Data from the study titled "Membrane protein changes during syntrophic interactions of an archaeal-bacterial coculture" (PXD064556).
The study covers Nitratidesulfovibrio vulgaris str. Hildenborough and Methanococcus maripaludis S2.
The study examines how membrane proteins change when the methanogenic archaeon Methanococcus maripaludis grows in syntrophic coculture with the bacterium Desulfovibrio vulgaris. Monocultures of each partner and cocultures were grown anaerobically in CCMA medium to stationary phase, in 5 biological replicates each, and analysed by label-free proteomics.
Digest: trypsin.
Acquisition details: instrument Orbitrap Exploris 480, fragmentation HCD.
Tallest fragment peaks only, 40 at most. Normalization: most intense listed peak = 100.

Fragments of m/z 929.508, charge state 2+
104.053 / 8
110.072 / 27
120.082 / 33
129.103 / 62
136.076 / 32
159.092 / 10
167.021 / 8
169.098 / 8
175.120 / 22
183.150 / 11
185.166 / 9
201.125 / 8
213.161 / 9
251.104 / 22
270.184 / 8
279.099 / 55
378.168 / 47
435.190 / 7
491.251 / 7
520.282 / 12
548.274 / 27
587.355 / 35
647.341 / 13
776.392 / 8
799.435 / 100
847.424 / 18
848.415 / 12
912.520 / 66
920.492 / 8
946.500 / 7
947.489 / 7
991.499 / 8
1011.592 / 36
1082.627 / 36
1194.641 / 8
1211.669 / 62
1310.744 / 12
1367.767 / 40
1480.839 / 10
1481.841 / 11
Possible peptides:
1. DYVLGVEAVLPDGELLR, 99%
PTMs: none | Calculated mass: 1856.9884 Da | Share of listed intensity explained: 77% | Source protein: Glycolate oxidase, subunit GlcD, putative (DVU_0390, Q72F25) | Position in protein: 165-181 | Order taken from the database: D1-Y2, P11-D12, G13-L16
Peak annotations:
  136.076 immonium Y
  175.120 y1
  185.166 int. VL-CO
  213.161 int. VL
  251.104 a2
  270.184 int. VLG
  279.099 b2
  378.168 b3
  491.251 b4
  520.282 a5
  548.274 b5
  587.355 y5
  647.341 b6
  776.392 b7
  799.435 y7
  847.424 b8
  912.520 y8
  946.500 b9
  1011.592 y9
  1082.627 y10
  1194.641 y11-NH3
  1211.669 y11
  1310.744 y12
  1367.767 y13
  1480.839 y14
  1481.841 y14 isotope